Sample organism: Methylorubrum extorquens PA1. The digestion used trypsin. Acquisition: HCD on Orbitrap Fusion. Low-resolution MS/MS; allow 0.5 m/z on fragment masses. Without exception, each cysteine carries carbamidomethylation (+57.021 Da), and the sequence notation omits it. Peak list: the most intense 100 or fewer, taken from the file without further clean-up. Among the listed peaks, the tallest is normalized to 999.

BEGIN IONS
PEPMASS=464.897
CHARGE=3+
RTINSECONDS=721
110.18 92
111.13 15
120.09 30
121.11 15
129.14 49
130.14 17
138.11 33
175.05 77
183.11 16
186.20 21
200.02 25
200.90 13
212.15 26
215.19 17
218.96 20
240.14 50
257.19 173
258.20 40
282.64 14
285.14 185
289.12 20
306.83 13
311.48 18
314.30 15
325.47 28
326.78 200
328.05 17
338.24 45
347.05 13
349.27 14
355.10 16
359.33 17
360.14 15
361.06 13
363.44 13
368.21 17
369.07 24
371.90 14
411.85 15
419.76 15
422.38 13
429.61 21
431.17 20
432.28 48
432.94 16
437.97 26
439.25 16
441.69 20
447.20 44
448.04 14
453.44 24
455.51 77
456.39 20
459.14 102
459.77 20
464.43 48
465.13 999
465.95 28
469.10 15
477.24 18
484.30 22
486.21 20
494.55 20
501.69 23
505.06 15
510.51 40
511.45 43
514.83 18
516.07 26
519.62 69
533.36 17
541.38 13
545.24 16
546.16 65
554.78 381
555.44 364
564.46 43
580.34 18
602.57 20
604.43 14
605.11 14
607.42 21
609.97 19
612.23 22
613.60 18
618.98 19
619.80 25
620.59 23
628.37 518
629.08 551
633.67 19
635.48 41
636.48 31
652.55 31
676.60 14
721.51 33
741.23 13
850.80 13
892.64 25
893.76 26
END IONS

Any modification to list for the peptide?
Modifications to report: none.

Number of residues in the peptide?
It has 11 residues.

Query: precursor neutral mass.
Neutral mass: 1391.669 Da; formula: (m/z − 1.00728) × 3.

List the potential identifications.
* HFAQQEASYRR - 0.99

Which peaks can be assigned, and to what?
175.05 (y1 +R) | 326.78 (y5^2) | 455.51 (y7^2 +QE) | 519.62 (y8^2 +Q) | 554.78 (y9^2 +A) | 628.37 (y10^2 +F) | 285.14 (b2 +HF) | 484.30 (b4 +AQ) | 612.23 (b5 +Q) | 338.24 (b3-H2O) | 257.19 (a2) | 459.14 (precursor-H2O^3) | 110.18 (Imm-H) | 120.09 (Imm-F)

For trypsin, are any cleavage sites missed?
1 missed, following R10.